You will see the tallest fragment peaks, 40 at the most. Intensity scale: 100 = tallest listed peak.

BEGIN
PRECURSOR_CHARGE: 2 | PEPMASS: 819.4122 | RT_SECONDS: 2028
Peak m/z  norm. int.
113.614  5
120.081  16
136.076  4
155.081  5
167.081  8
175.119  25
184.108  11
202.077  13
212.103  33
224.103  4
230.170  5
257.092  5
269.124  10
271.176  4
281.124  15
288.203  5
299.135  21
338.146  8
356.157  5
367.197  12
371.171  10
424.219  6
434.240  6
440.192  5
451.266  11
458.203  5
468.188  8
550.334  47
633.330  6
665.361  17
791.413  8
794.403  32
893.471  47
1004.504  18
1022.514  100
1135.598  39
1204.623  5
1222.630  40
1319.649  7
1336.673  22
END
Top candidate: FGPNSIEVEDVYIR (confidence 50%); alternatively FGPNSIEVEDVYLR (confidence 50%)
Leucine and isoleucine cannot be told apart here.
Fragment annotation for the first candidate: {"1022.514": "y(8)", "893.471": "y(7)", "550.334": "y(4)", "1222.630": "y(10)", "1135.598": "y(9)", "212.103": "int(PN)", "794.403": "y(6)", "175.119": "y(1)", "1336.673": "y(11)", "299.135": "int(PNS)", "1004.504": "y(8)-H2O", "665.361": "y(5)", "120.081": "imm F", "281.124": "int(PNS-H2O)", "184.108": "int(PN-CO)", "451.266": "y(3)", "269.124": "int(GPN)", "1319.649": "y(11)-NH3", "434.240": "y(3)-NH3", "155.081": "int(GP)", "356.157": "int(GPNS)", "1204.623": "y(10)-H2O", "288.203": "y(2)", "271.176": "y(2)-NH3", "136.076": "imm Y"}

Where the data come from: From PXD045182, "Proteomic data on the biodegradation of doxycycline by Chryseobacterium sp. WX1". The sample is from Chryseobacterium sp. P567. Sample details: strain: WX1; material: cells; time: 24 h; medium: doxycycline degradation medium. The proteins were cleaved with trypsin. The instrument in this experiment was Orbitrap Exploris 480; ions were fragmented by HCD.